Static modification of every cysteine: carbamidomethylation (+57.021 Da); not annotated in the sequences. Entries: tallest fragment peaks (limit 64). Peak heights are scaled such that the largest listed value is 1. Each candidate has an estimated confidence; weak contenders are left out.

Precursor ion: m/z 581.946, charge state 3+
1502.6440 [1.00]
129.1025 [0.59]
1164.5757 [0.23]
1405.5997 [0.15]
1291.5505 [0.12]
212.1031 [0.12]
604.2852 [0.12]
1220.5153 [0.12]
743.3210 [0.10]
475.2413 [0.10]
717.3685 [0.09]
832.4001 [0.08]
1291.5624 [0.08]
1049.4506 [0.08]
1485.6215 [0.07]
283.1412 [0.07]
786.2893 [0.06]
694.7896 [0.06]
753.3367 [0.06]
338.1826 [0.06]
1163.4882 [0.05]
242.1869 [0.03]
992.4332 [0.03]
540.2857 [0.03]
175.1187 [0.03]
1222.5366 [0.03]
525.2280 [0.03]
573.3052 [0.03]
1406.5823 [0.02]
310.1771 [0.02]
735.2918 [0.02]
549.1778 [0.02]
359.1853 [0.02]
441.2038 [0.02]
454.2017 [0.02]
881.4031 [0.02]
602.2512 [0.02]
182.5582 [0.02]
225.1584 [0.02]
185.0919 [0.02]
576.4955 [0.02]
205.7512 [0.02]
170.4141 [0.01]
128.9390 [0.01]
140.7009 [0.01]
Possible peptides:
1) LKPNAGNGCDLEHYR 0.99
Elemental formula: C73H114N24O24S
Share of listed intensity explained: 66%
Backbone bonds with an ion: 13 of 14
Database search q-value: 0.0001
Protein match: Nuclear migration protein nudC (LOC113494922, A0A7E5VLS0)
Position in protein: 157-171
Species: Trichoplusia ni
Precursor neutral mass: 1742.816 Da
Annotation:
* 175.1187 = y(1)
* 212.1031 = int(PN)
* 225.1584 = b(2)-NH3
* 242.1869 = b(2)
* 283.1412 = int(PNA)
* 338.1826 = y(2)
* 359.1853 = y(5)^2
* 454.2017 = int(PNAGN)
* 475.2413 = y(3)
* 525.2280 = y(8)^2
* 602.2512 = y(10)-NH3^2
* 604.2852 = y(4)
* 694.7896 = y(12)-NH3^2
* 717.3685 = y(5)
* 743.3210 = y(13)-NH3^2
* 832.4001 = y(6)
* 992.4332 = y(7)
* 1049.4506 = y(8)
* 1163.4882 = y(9)
* 1220.5153 = y(10)
* 1291.5505 = y(11)
* 1405.5997 = y(12)
* 1485.6215 = y(13)-NH3
* 1502.6440 = y(13)

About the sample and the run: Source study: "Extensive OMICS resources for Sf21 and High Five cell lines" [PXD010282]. The study's record names Spodoptera frugiperda and Trichoplusia ni. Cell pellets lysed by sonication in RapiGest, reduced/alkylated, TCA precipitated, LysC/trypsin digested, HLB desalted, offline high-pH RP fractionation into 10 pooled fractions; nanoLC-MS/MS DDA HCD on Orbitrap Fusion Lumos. The proteins underwent trypsin digestion. Processing: isotope clusters collapsed and converted to charge 1; other peaks left as measured.